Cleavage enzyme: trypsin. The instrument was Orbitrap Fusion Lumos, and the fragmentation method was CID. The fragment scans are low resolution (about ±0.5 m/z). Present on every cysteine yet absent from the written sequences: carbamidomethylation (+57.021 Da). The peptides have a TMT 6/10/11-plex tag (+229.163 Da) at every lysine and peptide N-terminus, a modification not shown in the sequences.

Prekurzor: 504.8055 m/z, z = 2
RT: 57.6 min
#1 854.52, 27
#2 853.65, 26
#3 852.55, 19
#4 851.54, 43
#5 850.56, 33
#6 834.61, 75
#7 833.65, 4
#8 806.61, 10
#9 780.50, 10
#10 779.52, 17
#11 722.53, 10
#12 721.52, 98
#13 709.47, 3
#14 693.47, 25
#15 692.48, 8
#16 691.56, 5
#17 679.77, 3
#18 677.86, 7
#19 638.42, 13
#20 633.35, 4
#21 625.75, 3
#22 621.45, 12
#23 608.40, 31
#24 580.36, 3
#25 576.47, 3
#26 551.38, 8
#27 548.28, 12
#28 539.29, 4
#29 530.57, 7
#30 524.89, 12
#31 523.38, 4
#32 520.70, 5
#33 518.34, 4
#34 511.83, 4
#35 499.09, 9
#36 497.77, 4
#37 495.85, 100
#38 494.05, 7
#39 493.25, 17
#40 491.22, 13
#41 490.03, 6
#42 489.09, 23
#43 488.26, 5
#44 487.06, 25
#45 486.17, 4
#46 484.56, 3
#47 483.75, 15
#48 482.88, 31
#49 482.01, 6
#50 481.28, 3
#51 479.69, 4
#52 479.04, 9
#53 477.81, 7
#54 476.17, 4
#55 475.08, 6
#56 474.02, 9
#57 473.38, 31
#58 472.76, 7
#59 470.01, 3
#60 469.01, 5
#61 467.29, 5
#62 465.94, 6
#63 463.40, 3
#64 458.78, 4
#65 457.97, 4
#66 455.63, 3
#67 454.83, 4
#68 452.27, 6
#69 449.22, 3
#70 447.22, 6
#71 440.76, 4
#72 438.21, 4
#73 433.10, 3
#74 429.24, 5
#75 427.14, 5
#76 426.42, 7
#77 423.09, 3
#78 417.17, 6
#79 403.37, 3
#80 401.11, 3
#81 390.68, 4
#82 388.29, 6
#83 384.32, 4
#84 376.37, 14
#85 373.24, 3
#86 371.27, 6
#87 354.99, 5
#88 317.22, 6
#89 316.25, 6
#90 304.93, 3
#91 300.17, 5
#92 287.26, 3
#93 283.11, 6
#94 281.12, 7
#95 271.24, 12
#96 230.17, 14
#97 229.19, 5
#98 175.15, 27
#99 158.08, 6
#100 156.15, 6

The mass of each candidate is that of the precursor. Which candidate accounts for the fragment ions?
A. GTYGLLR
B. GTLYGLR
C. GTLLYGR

Select A (GTYGLLR). b and y ion matches: 11 for A, 7 for B and 6 for C.

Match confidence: 95%
Identified fragments: 175.15 = y1 | 271.24 = y2-NH3 | 287.26 = b1 | 384.32 = y3-NH3 | 388.29 = b2 | 495.85 = prec-H2O++ | 523.38 = a3 | 551.38 = b3 | 608.40 = b4 | 621.45 = y5 | 693.47 = a5 | 721.52 = b5 | 722.53 = y6 | 806.61 = a6 | 834.61 = b6